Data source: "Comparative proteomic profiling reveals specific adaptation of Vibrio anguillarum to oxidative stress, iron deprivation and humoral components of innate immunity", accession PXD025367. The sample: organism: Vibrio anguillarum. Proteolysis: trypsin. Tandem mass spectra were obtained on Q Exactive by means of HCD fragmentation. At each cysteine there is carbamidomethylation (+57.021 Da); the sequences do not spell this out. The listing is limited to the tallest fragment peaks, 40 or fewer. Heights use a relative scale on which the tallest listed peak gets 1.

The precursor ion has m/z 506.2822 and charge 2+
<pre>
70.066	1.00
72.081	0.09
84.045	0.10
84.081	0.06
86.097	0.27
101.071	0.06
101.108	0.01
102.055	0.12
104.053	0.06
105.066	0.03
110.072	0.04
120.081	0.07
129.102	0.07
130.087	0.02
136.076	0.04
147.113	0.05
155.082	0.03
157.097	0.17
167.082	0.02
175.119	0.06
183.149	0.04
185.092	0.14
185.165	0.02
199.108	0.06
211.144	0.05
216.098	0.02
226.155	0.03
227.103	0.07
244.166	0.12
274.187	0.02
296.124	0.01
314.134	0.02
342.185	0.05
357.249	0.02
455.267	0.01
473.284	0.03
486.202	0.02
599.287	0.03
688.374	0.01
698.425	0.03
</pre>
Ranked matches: {"SPEPIMLPK": "99%"}
Mods: none
Formula: C46H78N10O13S
Calculated monoisotopic mass: 1010.5471 Da
Precursor mass error: +2.8 ppm
Matched intensity: 82%
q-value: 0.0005
Neutral mass: 1010.550 Da
Identified fragments:
70.066	immonium P
84.045	immonium E-H2O
84.081	immonium K-NH3
86.097	immonium L/I
101.108	immonium K
102.055	immonium E
104.053	immonium M
129.102	y1-H2O
130.087	y1-NH3
147.113	y1
157.097	a2
167.082	b2-H2O
183.149	internal PI-CO
185.092	b2
199.108	internal PE-CO
211.144	internal PI
226.155	y2-H2O
227.103	internal PE
244.166	y2
296.124	b3-H2O
314.134	b3
342.185	internal PIM
357.249	y3
455.267	internal PIML
698.425	y6